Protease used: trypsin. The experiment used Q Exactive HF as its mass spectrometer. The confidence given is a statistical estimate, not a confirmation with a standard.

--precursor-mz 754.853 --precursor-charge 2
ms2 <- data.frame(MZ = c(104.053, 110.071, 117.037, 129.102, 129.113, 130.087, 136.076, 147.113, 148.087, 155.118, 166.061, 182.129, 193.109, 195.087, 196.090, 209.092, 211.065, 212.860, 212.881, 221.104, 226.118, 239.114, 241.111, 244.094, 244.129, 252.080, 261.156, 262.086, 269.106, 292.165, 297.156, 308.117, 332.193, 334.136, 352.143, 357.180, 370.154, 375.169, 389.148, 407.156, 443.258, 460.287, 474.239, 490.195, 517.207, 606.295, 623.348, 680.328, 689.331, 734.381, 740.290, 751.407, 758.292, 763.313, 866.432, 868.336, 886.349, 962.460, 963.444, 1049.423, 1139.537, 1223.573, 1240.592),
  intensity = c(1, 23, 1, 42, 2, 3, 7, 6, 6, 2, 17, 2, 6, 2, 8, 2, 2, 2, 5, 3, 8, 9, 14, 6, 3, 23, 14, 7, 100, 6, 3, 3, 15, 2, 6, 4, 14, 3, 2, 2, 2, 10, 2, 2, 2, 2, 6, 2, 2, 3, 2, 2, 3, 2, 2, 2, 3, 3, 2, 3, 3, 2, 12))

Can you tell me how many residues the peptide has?
Residue count: 12.

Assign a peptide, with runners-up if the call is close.
1) MHTC(+57.02)LDQYKANK, probability 99%

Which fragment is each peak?
269.106 b2; 129.102 y1-18; 110.071 imm(H); 332.193 y3; 261.156 y2; 370.154 b3; 241.111 a2; 1240.592 y10; 460.287 y4; 239.114 internal HT; 262.086 internal TC(+57.02); 136.076 imm(Y); 147.113 y1; 244.094 internal DQ; 292.165 internal YK; 352.143 b3-18; 623.348 y5; 221.104 internal HT-18; 886.349 b7; 758.292 b6; 734.381 y6-17; 130.087 y1-17; 1049.423 b8; 1139.537 y9; 244.129 y2-17; 375.169 internal TC(+57.02)L; 517.207 internal C(+57.02)LDQ; 866.432 y7; 1223.573 y10-17; 751.407 y6; 389.148 internal C(+57.02)LD; 689.331 y11^2+; 868.336 b7-18; 407.156 internal DQY; 490.195 internal TC(+57.02)LD; 740.290 b6-18; 680.328 y11-18^2+; 443.258 y4-17; 104.053 imm(M)

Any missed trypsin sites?
1, located after K9.

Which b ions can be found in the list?
b2, b3, b6, b7 and b8.

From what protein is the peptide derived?
Uncharacterized protein (HYPDE_33988, N0BED5, Hyphomicrobium denitrificans), residues 100 to 111.

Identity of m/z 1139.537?
m/z 1139.537 is assigned as y9, that is, the last 9 residues (CLDQYKANK), charge 1+.